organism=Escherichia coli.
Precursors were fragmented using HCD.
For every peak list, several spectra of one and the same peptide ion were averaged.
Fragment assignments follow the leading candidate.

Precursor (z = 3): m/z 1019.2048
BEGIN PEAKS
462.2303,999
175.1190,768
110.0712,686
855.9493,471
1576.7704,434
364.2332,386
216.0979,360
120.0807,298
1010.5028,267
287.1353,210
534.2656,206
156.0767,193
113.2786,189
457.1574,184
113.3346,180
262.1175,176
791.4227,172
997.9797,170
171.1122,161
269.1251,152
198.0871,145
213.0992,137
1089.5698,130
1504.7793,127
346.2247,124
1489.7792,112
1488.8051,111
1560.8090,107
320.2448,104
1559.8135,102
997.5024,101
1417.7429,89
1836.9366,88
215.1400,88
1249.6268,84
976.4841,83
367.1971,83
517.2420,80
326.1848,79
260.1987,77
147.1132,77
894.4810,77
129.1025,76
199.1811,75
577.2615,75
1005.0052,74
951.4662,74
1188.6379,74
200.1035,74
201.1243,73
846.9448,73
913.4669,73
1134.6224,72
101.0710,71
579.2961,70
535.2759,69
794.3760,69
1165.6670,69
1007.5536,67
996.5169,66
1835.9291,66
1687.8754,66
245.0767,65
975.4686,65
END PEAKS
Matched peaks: Q immonium 101.0710, H immonium 110.0712, F immonium 120.0807, y1 175.1190, a2 199.1811, b3-H2O 346.2247, b3 364.2332, int(PTPA) 367.1971, y4-NH3 517.2420, y4 534.2656, y4 13C 535.2759, y8 976.4841, y9 1089.5698, b11 1134.6224, y10 1188.6379, y12 1417.7429, y13 1488.8051, y14 1559.8135, y14 13C 1560.8090, y15 1687.8754
Possible peptides:
- LLHPTPALSGFPHQAATQVIAELEPFDR, 90%
Modifications: none | Protein match: Isochorismate synthase EntC (entC, P0AEJ2) | Protein positions: 297-324 | Order taken from the database: L1-H3, P4-F11, P12-H13, T17-Q18, A21-E24, P25-D27